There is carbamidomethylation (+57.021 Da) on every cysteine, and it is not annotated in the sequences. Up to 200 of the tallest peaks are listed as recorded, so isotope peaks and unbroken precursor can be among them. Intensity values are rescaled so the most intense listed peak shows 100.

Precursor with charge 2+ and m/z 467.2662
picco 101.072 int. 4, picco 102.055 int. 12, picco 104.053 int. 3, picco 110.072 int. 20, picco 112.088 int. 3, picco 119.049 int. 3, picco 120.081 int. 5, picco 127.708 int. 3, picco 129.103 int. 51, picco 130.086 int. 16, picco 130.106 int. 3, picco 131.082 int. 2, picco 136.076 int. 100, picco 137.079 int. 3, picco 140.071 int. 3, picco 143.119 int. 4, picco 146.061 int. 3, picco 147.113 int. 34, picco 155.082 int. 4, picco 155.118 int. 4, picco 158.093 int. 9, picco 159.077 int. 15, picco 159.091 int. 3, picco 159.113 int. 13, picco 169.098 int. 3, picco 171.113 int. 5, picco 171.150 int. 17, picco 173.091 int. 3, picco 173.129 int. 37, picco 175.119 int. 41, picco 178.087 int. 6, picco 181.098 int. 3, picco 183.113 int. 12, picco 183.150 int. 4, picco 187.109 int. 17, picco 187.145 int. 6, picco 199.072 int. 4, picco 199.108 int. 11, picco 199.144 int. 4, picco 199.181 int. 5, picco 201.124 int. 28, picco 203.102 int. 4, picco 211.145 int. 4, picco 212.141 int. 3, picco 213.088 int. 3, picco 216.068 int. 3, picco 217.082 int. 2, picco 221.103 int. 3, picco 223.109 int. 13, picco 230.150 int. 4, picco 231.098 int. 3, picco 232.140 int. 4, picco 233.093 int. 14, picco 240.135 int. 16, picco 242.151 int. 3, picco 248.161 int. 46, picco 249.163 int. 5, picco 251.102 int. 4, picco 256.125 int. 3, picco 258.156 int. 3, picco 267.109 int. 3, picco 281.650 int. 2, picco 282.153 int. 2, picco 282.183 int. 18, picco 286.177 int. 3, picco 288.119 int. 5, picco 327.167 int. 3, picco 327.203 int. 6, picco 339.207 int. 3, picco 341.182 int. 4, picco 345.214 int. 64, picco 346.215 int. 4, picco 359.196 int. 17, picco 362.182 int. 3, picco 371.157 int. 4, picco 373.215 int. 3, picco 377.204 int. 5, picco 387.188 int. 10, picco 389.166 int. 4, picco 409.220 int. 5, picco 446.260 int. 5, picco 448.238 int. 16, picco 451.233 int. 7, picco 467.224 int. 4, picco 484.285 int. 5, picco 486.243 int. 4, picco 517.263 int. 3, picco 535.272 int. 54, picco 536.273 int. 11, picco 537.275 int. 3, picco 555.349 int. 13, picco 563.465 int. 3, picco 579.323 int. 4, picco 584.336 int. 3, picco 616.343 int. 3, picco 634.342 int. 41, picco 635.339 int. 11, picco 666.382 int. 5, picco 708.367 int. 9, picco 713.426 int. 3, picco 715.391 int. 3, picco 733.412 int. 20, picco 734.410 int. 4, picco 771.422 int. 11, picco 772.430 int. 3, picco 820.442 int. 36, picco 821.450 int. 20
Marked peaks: 147.113 -> y1 +K, 248.161 -> y2 +T, 377.204 -> y3 +E, 448.238 -> y4 +A, 535.272 -> y5 +S, 634.342 -> y6 +V, 733.412 -> y7 +V, 820.442 -> y8 +S, 201.124 -> b2 +IS, 129.103 -> y1-H2O, 130.086 -> y1-NH3, 230.150 -> y2-H2O, 359.196 -> y3-H2O, 517.263 -> y5-H2O, 183.113 -> b2-H2O, 282.183 -> b3-H2O, 173.129 -> a2, 286.177 -> internal-SVV, 288.119 -> internal-SAE, 387.188 -> internal-VSAE, 389.166 -> internal-SAET, 102.055 -> immonium E, 130.106 -> y1-H2O 13C, 249.163 -> y2 13C, 536.273 -> y5 13C, 537.275 -> y5 13C2, 734.410 -> y7 13C, 821.450 -> y8 13C
Rank 1: ISVVSAETK
How sure: near certain
Competing matches: -
Calculated monoisotopic mass: 932.5179 Da
Mass error: -0.0 ppm
Bonds covered: 8 of 8
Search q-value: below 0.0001
From protein: NAD binding Rossmann fold oxidoreductase (NCU08882, Q7S754)
Protein's organism: Neurospora crassa
Neutral mass: 932.518 Da
Order taken from the database: none

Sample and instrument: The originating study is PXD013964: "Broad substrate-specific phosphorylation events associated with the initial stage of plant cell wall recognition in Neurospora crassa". Derived from Neurospora crassa. Experimental condition: strain: FGSC 2489; genotype: wild type; medium: Vogel's salts, pre-grown on 2% sucrose; treatment: D-xylose; dose: 2 mM; time: 2 minute. Proteolysis: trypsin. Instrument: Q Exactive.